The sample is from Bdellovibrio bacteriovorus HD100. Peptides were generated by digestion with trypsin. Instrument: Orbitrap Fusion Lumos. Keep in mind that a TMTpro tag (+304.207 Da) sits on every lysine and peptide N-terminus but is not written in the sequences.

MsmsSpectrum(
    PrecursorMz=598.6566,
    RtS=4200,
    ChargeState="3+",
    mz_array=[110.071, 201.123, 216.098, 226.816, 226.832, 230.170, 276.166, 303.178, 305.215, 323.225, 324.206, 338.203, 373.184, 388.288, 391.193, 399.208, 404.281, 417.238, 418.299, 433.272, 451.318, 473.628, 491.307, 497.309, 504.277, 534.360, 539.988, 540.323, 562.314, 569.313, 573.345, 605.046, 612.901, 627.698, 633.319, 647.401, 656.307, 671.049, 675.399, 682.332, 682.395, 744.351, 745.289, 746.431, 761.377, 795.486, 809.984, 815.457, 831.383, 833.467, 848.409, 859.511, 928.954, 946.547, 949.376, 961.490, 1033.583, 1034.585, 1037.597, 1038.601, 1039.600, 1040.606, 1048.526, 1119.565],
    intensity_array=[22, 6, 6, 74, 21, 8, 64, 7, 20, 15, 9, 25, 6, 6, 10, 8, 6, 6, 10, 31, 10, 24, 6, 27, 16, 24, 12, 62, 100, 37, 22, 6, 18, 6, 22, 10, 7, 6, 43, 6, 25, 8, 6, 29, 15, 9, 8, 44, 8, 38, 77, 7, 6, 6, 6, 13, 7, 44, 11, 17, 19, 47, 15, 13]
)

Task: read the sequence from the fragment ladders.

The neutral mass is 1792.948 Da for the 3+ precursor at m/z 598.6566.

y series from the C-terminal end, starting value H2O + H+ (19.018):
y2 276.166: +257.148 = maybe R + T; order not shown
y3 391.193: +115.027 = D
y4 504.277: +113.084 = L/I
y5 633.319: +129.042 = E
y6 761.377: +128.058 = Q
y7 848.409: +87.032 = S
y8 961.490: +113.081 = L/I
y9 1048.526: +87.036 = S
y10 1119.565: +71.039 = A
Last y ion to MH+: 674.39 = a stretch that the mass alone does not identify

Beginning at a proton (1.007), read the b ions from the N-terminus:
b1 433.272: +432.265 = Q with the terminal +304.21
b2 562.314: +129.042 = E
b3 675.399: +113.085 = L/I
b4 746.431: +71.032 = A
b5 833.467: +87.036 = S
b6 946.547: +113.080 = L/I
b7 1033.583: +87.036 = S

These steps get as far as QELASLSQELD{257.148}, leaving the gaps open. Each L may be isoleucine.

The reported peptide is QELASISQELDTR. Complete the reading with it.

TR weighs 257.149, for the gap of 257.148.
Whole peptide: calculated 1792.949 Da, measured 1792.948.

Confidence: 99%
Fragment matches: 201.12 is int. SI; 216.10 is int. SQ; 276.17 is y2; 305.22 is tag ion; 373.18 is y3-H2O; 391.19 is y3; 433.27 is b1; 504.28 is y4; 562.31 is b2; 633.32 is y5; 647.40 is a3; 675.40 is b3; 744.35 is y6-NH3; 746.43 is b4; 761.38 is y6; 815.46 is b5-H2O; 831.38 is y7-NH3; 833.47 is b5; 848.41 is y7; 946.55 is b6; 961.49 is y8; 1033.58 is b7; 1048.53 is y9; 1119.57 is y10